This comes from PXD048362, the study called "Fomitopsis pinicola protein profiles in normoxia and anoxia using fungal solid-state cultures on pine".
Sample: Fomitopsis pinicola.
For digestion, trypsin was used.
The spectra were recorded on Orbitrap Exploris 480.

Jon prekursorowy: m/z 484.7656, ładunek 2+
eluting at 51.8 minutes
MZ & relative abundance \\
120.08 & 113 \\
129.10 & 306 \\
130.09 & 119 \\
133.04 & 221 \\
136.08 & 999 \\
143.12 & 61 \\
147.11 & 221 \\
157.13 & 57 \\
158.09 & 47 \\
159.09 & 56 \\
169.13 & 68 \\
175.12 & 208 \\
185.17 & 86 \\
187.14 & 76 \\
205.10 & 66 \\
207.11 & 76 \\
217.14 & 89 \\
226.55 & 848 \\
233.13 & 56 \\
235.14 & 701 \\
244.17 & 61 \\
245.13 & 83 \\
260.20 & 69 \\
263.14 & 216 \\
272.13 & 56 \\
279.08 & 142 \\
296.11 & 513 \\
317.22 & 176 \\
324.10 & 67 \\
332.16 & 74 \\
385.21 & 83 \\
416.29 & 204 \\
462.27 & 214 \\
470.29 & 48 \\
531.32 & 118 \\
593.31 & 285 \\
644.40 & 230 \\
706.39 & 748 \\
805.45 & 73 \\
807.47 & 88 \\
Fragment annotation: imm. Y 136.08; y1-NH3 158.09; y1 175.12; a2 235.14; b2-H2O 245.13; b2 263.14; y3-NH3 332.16; y4 462.27; y5 593.31; y6 706.39; y7 805.45
Matches: {"YVLMLSSR": "99%"}
Molecular formula: C43H73N11O12S; Calculated mass: 967.5161 Da; Matched intensity: 45%; Bonds covered: 5 of 7; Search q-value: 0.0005
Probably co-isolated: C(cam)YLDVGLK (2+, m/z 484.25): y1 147.11; y2 260.20; y3 317.22; b2 324.10; y4 416.29; y5 531.32; y6 644.40